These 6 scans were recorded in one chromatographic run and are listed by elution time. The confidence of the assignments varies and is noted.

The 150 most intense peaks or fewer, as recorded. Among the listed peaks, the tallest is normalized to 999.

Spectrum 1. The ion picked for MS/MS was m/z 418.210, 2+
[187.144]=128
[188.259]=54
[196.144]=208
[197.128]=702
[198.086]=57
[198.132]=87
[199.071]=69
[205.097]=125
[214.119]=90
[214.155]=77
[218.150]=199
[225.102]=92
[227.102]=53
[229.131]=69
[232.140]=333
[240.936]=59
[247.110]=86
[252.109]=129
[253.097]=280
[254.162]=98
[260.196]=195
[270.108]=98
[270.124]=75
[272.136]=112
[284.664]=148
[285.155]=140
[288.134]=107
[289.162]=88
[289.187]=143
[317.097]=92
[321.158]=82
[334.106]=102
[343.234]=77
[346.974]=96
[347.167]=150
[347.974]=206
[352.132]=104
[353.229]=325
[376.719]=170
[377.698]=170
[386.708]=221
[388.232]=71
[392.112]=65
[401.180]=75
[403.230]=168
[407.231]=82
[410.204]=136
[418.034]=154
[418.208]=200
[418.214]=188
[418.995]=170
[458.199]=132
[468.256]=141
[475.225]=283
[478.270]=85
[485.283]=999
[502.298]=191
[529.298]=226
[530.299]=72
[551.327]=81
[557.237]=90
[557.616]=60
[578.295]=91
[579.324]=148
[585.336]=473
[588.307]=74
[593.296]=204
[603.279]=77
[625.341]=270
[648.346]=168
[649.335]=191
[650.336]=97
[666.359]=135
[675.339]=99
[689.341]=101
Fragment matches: 218.15 -> y2, 270.12 -> b2-CH4SO, 289.19 -> y3, 403.23 -> y4, 418.21 -> parent++, 502.30 -> y5, 585.34 -> y6-CH4SO, 649.34 -> y6, 650.34 -> y6 iso1
Sequence: WM(ox)VNAAK
Certainty: 90%
Likely interfering peptide: FGM(ox)PVNR [z=2] - 205.10 -> b2, 289.16 -> y2, 352.13 -> b3, 388.23 -> y3, 485.28 -> y4, 689.34 -> y6

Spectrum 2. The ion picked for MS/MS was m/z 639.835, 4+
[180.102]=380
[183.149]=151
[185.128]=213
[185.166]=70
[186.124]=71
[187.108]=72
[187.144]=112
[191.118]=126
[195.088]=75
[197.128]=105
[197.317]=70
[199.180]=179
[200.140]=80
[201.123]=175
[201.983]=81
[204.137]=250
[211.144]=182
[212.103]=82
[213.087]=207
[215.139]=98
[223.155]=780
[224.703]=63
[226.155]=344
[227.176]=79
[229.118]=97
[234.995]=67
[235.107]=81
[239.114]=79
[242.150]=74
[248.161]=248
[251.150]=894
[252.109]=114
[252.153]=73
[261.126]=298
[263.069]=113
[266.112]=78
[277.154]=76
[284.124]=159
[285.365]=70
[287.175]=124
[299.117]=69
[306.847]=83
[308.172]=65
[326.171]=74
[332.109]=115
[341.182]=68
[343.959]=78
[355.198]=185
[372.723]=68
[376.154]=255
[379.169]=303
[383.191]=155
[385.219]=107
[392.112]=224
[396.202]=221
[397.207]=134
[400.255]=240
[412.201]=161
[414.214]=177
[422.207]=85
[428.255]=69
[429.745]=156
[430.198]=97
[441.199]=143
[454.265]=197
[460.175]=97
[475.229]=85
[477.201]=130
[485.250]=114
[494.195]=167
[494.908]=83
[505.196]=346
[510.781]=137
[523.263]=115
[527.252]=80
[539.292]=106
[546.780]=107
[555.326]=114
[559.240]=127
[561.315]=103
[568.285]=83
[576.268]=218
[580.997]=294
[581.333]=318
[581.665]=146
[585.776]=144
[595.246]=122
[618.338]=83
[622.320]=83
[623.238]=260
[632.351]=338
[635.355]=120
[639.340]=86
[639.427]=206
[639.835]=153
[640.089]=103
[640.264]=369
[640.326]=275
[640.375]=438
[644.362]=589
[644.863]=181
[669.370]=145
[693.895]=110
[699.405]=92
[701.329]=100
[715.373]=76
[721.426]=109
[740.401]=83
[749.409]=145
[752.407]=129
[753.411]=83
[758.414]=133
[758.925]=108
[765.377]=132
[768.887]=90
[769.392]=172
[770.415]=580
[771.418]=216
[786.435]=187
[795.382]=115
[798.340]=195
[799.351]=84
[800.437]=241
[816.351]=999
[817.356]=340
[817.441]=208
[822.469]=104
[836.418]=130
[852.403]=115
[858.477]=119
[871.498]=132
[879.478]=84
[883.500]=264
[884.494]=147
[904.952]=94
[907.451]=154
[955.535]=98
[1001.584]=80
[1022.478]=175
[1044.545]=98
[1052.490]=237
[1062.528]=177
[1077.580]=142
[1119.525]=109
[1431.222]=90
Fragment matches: 223.16 -> a2, 248.16 -> y2, 251.15 -> b2, 252.15 -> b2 iso1, 308.17 -> int IGH, 326.17 -> int EVP, 332.11 -> int TDD, 341.18 -> int DPK, 355.20 -> int PKE, 385.22 -> y3, 396.20 -> b3-H2O, 414.21 -> b3, 454.27 -> int PKEV, 485.25 -> b4, 510.78 -> y9++, 539.29 -> y10++, 555.33 -> y5, 568.29 -> b5-H2O, 581.00 -> y16+++, 581.33 -> y16+++ iso1, 581.67 -> y16+++ iso2, 585.78 -> b10++, 635.36 -> y12-H2O++, 639.84 -> parent++++, 640.09 -> parent++++ iso1, 644.36 -> y12++, 644.86 -> y12++ iso1, 669.37 -> y6, 693.90 -> y13++, 701.33 -> b6, 749.41 -> y14-H2O++, 752.41 -> y7-H2O, 753.41 -> y7-H2O iso1, 758.41 -> y14++, 768.89 -> b14++, 769.39 -> y21+++, 770.42 -> y7, 771.42 -> y7 iso1, 798.34 -> b7-H2O, 816.35 -> b7, 817.36 -> b7 iso1, 822.47 -> y15++, 883.50 -> y8, 1077.58 -> y10
Sequence: HLYATDDPKEVPIGHITNGIHTK
Certainty: 99%
Likely interfering peptide: NHPLVAPAPDAADLEGFGK [z=3] - 252.11 -> b2, 561.32 -> b5, 632.35 -> b6, 765.38 -> y7, 800.44 -> b8, 836.42 -> y8, 907.45 -> y9, 1022.48 -> y10, 1119.53 -> y11

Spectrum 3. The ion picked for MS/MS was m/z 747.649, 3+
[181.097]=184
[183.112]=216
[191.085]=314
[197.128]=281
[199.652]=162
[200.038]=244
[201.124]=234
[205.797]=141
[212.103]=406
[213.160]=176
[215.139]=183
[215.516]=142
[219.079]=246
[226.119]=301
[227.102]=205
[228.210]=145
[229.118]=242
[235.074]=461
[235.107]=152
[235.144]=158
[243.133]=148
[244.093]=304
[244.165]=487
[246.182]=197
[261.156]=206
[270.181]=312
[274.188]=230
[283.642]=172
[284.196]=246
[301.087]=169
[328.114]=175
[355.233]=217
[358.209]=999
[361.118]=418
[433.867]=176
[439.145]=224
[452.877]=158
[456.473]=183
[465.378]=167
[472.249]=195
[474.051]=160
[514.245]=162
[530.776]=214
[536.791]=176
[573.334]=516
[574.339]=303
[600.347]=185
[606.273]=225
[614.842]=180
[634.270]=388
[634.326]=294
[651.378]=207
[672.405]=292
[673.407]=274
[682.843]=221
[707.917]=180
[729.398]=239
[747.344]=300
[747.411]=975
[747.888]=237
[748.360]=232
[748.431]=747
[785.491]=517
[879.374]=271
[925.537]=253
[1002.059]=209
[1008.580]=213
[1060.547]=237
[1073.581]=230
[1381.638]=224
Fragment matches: 235.07 -> b2, 261.16 -> y2, 358.21 -> y3, 879.37 -> y7
Sequence: SM(ox)MDTVYNEFKDM(ox)QMPNK
Certainty: 25%
Runners-up: SM(ox)MDTVYNEFKDMQM(ox)PNK (prob. 15%); SMM(ox)DTVYNEFKDM(ox)QMPNK (prob. 10%); SMM(ox)DTVYNEFKDMQM(ox)PNK (prob. 5%); something else (prob. 45%)
Too few site-determining ions to place the modification firmly.

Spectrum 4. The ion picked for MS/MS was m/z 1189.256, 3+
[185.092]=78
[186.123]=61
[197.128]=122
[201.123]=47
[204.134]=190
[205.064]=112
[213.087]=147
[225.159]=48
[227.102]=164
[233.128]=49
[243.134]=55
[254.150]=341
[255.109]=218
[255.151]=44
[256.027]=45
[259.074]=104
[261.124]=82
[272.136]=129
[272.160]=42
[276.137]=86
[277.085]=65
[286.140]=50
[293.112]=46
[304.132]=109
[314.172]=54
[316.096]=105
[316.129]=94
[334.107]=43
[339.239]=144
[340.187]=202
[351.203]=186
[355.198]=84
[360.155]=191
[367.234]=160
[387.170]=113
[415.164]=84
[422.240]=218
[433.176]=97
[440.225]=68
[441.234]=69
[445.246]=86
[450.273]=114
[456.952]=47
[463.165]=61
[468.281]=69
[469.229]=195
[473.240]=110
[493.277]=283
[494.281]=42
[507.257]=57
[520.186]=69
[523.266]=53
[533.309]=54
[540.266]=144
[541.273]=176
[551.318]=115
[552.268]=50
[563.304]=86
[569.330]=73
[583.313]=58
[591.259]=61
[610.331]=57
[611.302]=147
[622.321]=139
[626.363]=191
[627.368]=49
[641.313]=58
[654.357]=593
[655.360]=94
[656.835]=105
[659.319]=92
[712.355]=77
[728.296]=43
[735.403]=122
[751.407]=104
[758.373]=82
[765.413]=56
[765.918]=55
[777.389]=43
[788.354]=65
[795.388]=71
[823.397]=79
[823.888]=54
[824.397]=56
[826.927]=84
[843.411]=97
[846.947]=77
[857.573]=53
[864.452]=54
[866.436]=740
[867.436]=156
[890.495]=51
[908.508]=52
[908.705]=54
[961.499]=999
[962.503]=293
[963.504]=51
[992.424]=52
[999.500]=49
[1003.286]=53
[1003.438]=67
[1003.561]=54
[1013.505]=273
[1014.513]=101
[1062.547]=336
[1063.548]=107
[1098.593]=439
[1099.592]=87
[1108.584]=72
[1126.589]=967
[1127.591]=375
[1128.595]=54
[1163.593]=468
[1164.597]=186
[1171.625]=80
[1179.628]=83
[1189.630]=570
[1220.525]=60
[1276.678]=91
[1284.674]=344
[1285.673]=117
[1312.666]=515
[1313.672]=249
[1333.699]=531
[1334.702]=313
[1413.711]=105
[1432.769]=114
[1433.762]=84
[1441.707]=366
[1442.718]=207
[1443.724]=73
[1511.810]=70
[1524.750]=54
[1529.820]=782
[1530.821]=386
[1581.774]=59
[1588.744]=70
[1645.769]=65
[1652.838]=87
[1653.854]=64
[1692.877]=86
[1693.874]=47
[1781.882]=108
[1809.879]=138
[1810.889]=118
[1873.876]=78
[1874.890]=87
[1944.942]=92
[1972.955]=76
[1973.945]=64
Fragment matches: 185.09 -> int PD-CO, 186.12 -> y2-H2O, 197.13 -> int PV, 204.13 -> y2, 205.06 -> int M(ox)G, 213.09 -> int PD, 227.10 -> int PE, 233.13 -> int YP-CO, 243.13 -> int EL, 254.15 -> int PVG, 255.11 -> b2-NH3, 255.15 -> int PVG iso1, 259.07 -> int EM(ox)-H2O, 261.12 -> int YP, 272.14 -> b2, 272.16 -> int GLT, 277.09 -> int EM(ox), 286.14 -> int GVE, 293.11 -> int EY, 304.13 -> int M(ox)GV, 314.17 -> int LEA, 316.10 -> int EM(ox)G-H2O, 316.13 -> int WE, 334.11 -> int EM(ox)G, 340.19 -> int PEL, 351.20 -> y3, 360.16 -> int PDF, 367.23 -> int PVGL, 422.24 -> y4, 433.18 -> int EM(ox)GV, 440.23 -> b4, 441.23 -> int TPEL, 463.17 -> int WEM(ox), 468.28 -> int PVGLT, 469.23 -> int PELE, 473.24 -> int LPDF, 493.28 -> y5, 494.28 -> y5 iso1, 507.26 -> b9++, 520.19 -> int WEM(ox)G, 523.27 -> b5-H2O, 540.27 -> int PELEA, 541.27 -> b5, 569.33 -> int PVGLTT, 611.30 -> int PELEAA, 622.32 -> y6, 626.36 -> a6, 627.37 -> a6 iso1, 654.36 -> b6, 655.36 -> b6 iso1, 656.84 -> b11++, 659.32 -> int PDFLW, 712.36 -> b12-H2O++, 735.40 -> y7, 751.41 -> b7, 765.41 -> y15++, 765.92 -> y15++ iso1, 846.95 -> y16++, 864.45 -> y8, 866.44 -> b8, 867.44 -> b8 iso1, 961.50 -> y9, 962.50 -> y9 iso1, 963.50 -> y9 iso2, 1013.51 -> b9, 1014.51 -> b9 iso1, 1062.55 -> y10, 1063.55 -> y10 iso1, 1098.59 -> a10, 1099.59 -> a10 iso1, 1108.58 -> b10-H2O, 1126.59 -> b10, 1127.59 -> b10 iso1, 1128.60 -> b10 iso2, 1163.59 -> y11, 1164.60 -> y11 iso1, 1276.68 -> y12, 1284.67 -> a11, 1285.67 -> a11 iso1, 1312.67 -> b11, 1313.67 -> b11 iso1, 1333.70 -> y13, 1334.70 -> y13 iso1, 1413.71 -> a12, 1432.77 -> y14, 1433.76 -> y14 iso1, 1441.71 -> b12, 1442.72 -> b12 iso1, 1443.72 -> b12 iso2, 1511.81 -> y15-H2O, 1524.75 -> b13-CH4SO, 1529.82 -> y15, 1530.82 -> y15 iso1, 1581.77 -> b14-CH4SO, 1588.74 -> b13, 1645.77 -> b14, 1692.88 -> y16, 1693.87 -> y16 iso1, 1809.88 -> b16-CH4SO, 1810.89 -> b16-CH4SO iso1, 1873.88 -> b16, 1874.89 -> b16 iso1, 1972.96 -> b17-CH4SO, 1973.95 -> b17-CH4SO iso1
Sequence: DRPATLPDFLWEM(ox)GVEYPVGLTTPELEAAFGK
Certainty: 99%

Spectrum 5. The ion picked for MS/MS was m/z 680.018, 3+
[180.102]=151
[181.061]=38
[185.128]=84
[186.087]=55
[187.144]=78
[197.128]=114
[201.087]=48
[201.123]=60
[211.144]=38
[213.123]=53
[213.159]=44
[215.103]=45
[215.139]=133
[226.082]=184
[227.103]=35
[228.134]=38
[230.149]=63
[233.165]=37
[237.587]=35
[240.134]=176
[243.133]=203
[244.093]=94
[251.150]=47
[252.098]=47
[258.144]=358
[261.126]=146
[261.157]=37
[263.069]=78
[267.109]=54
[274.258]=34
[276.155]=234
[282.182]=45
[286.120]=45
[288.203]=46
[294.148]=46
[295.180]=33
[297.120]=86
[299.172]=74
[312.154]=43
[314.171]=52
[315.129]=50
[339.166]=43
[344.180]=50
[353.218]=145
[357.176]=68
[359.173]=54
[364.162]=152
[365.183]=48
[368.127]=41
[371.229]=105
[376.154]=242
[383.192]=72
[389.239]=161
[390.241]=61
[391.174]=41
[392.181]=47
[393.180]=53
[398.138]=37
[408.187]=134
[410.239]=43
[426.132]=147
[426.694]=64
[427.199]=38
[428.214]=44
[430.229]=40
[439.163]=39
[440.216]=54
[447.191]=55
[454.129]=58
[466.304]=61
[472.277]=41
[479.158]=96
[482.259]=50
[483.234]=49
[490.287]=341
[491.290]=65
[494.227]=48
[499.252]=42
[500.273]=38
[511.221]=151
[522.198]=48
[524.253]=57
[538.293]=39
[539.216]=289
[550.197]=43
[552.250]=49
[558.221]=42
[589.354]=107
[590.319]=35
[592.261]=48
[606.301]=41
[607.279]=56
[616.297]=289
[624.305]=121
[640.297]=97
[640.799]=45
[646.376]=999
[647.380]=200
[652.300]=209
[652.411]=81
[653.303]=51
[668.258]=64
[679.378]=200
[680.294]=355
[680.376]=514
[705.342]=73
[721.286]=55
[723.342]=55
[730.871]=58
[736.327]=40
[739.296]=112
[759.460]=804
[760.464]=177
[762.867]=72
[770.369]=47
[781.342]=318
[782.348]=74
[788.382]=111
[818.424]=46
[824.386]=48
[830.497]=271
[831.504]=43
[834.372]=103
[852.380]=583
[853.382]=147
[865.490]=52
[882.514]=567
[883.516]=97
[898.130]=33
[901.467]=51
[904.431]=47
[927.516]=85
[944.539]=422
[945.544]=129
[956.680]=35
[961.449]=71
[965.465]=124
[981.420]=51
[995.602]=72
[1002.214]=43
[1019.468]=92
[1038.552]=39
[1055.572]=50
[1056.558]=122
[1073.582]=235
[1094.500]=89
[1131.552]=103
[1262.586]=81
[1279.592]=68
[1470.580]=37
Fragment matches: 185.13 -> int AL, 186.09 -> int NA, 187.14 -> int TI-CO, 197.13 -> b2-CH4SO, 201.09 -> int EA, 201.12 -> int VT, 215.14 -> int TI, 226.08 -> int EN-H2O, 243.13 -> int IE, 244.09 -> int EN, 258.14 -> y2-H2O, 261.13 -> b2, 263.07 -> int M(ox)D, 276.16 -> y2, 295.18 -> y5++, 297.12 -> int ENA-H2O, 299.17 -> int NAL, 312.15 -> b3-CH4SO, 314.17 -> int IEA, 315.13 -> int ENA, 339.17 -> int LEN-H2O, 344.18 -> int TIE, 357.18 -> int LEN, 371.23 -> y3-H2O, 376.15 -> b3, 389.24 -> y3, 390.24 -> y3 iso1, 392.18 -> int DYI, 426.13 -> int M(ox)DY, 428.21 -> int ALEN, 472.28 -> y4-H2O, 490.29 -> y4, 491.29 -> y4 iso1, 511.22 -> a4, 539.22 -> b4, 589.35 -> y5, 624.31 -> a5, 646.38 -> y6, 647.38 -> y6 iso1, 652.30 -> b5, 653.30 -> b5 iso1, 759.46 -> y7, 760.46 -> y7 iso1, 781.34 -> b6, 782.35 -> b6 iso1, 788.38 -> b7-CH4SO, 824.39 -> a7, 830.50 -> y8, 831.50 -> y8 iso1, 834.37 -> b7-H2O, 852.38 -> b7, 853.38 -> b7 iso1, 901.47 -> b8-CH4SO, 927.52 -> y9-NH3, 944.54 -> y9, 945.54 -> y9 iso1, 965.47 -> b8, 1055.57 -> y10-H2O, 1056.56 -> y10-NH3, 1073.58 -> y10, 1094.50 -> b9, 1279.59 -> b11
Sequence: LM(ox)DYIEALENALGVTIEK
Certainty: 99%

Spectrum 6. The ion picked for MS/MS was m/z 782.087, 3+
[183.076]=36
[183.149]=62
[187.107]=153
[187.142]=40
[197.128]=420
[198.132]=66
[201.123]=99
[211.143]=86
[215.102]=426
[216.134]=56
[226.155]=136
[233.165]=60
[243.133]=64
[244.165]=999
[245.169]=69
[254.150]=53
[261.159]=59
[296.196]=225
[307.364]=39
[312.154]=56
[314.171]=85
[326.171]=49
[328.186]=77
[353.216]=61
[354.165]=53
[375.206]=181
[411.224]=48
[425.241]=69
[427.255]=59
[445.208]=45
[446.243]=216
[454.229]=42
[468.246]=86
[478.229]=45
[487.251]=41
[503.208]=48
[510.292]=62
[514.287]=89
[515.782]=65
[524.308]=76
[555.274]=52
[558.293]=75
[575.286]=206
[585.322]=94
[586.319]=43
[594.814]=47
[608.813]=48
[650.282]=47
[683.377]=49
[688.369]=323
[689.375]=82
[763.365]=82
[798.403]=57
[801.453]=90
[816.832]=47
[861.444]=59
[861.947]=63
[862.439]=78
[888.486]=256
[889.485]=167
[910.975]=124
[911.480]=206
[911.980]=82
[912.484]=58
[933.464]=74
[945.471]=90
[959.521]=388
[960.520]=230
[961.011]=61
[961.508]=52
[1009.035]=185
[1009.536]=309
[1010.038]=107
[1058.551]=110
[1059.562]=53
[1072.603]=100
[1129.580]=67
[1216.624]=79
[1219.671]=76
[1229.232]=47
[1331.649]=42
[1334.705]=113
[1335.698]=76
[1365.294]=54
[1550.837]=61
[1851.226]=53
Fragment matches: 183.15 -> int LP-CO, 187.11 -> a2, 197.13 -> int PV, 198.13 -> int PV iso1, 201.12 -> int SL, 211.14 -> int LP, 215.10 -> b2, 216.13 -> int SK, 226.16 -> y2-H2O, 233.17 -> int FL-CO, 243.13 -> int IE, 244.17 -> y2, 245.17 -> y2 iso1, 261.16 -> int FL, 296.20 -> int PVV, 314.17 -> int IEA, 326.17 -> int DLP, 328.19 -> b3, 353.22 -> int PVVG, 375.21 -> y3, 425.24 -> b4, 427.26 -> int LIEA, 445.21 -> int IEAM, 446.24 -> y4, 468.25 -> int PVVGD, 478.23 -> int SKDF, 524.31 -> b5, 555.27 -> int PVVGDS, 575.29 -> y5, 688.37 -> y6, 689.38 -> y6 iso1, 801.45 -> y7, 861.44 -> y16++, 861.95 -> y16++ iso1, 888.49 -> y8, 889.49 -> y8 iso1, 910.98 -> y17++, 911.48 -> y17++ iso1, 911.98 -> y17++ iso2, 912.48 -> y17++ iso3, 959.52 -> y9, 960.52 -> y9 iso1, 1009.04 -> y19++, 1009.54 -> y19++ iso1, 1010.04 -> y19++ iso2, 1072.60 -> y10, 1219.67 -> y11, 1334.71 -> y12, 1335.70 -> y12 iso1
Sequence: VDLPVVGDSKDFLASLIEAMPK
Certainty: 99%

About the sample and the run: Origin (species): Chlorobaculum tepidum TLS. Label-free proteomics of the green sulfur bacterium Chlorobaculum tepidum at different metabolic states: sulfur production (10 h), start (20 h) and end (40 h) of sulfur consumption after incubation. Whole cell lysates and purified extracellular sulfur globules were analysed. Conditions of this sample: material: whole cell lysate; time: 20 hours post incubation. Proteolytic enzyme: trypsin. Tandem mass spectra were obtained by HCD.